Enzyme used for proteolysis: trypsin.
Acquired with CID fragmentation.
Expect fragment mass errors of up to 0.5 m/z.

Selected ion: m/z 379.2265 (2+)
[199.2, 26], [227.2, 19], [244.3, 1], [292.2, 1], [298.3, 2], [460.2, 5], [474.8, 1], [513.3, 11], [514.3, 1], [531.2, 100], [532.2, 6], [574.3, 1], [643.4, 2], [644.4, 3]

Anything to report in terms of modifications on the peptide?
No, none to report.

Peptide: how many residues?
Residue count: 7.

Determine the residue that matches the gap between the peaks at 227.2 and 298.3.
Gap 71.1: alanine (A), residue mass 71.0.

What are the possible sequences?
1) LIATPDK (prob. 98%)

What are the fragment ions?
199.2 -> a2, 227.2 -> b2, 298.3 -> b3, 460.2 -> y4, 513.3 -> y5-H2O, 531.2 -> y5, 532.2 -> y5 iso1, 644.4 -> y6

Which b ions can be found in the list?
b2 and b3.

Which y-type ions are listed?
y4, y5 and y6.